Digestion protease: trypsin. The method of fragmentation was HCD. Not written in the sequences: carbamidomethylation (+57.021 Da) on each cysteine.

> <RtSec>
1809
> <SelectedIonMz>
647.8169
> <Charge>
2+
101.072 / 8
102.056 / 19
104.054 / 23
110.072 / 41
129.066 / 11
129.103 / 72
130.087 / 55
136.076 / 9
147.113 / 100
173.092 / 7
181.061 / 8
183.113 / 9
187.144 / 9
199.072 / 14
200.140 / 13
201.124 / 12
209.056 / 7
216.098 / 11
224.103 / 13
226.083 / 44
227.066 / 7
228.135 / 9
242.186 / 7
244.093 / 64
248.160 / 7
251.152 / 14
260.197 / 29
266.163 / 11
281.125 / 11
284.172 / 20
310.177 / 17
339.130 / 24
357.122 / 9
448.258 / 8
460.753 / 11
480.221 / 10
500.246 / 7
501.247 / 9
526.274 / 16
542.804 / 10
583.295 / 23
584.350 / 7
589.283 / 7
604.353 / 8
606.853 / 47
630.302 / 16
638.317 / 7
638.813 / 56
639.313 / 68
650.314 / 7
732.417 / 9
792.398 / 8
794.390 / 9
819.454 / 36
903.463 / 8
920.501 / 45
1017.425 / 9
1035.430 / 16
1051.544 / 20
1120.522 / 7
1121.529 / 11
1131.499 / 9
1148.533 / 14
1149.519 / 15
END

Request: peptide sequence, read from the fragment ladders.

The uncharged mass of the precursor at m/z 647.8169 (2+) is 1293.619 Da.

Series: y; read from: C-terminus; start: water plus a proton (19.018):
y1 147.113: +128.095 = K
y2 260.197: +113.084 = L/I
y4 448.258: +188.061 = possibly G + M, or S + T (order not shown)
y5 604.353: +156.095 = R
y6 732.417: +128.064 = Q
y7 819.454: +87.037 = S
y8 920.501: +101.047 = T
y9 1051.544: +131.043 = M
Interval from the last y ion to the full peptide (MH+): 243.08 = possibly D + Q, or E + N, or G + W (order not shown)

b ions read from the N-terminal end; the starting point is a proton (1.007):
b2 244.093: +243.086 = possibly D + Q, or E + N, or G + W (order not shown)
b(n) 1035.430: +791.337 = a gap, left open
b(n) 1148.533: +113.103 = L/I
From the last b ion to the whole peptide (MH+, less water): 128.08 = K

So far the sequence reads <243.086>MTSQR<188.061>LK, with masses in place of the unread parts. L = Leu or Ile.

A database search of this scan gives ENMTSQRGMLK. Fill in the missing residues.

- EN: calculated 243.086, observed 243.086
- GM: calculated 188.062, observed 188.061
Whole peptide: calculated 1293.617 Da, measured 1293.619.

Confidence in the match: firm, 99%
Fragment annotation:
* 147.113 = y1
* 260.197 = y2
* 448.258 = y4
* 604.353 = y5
* 732.417 = y6
* 819.454 = y7
* 920.501 = y8
* 460.753 = y8++
* 1051.544 = y9
* 526.274 = y9++
* 583.295 = y10++
* 244.093 = b2
* 1035.430 = b9
* 1148.533 = b10
* 129.103 = y1-H2O
* 130.087 = y1-NH3
* 242.186 = y2-H2O
* 903.463 = y8-NH3
* 226.083 = b2-H2O
* 227.066 = b2-NH3
* 357.122 = b3-H2O
* 1017.425 = b9-H2O
* 1131.499 = b10-NH3
* 102.056 = a1
* 216.098 = a2
* 1120.522 = a10
* 638.813 = prec-H2O++
* 639.313 = prec-NH3++
* 101.072 = imm(Q)
* 104.054 = imm(M)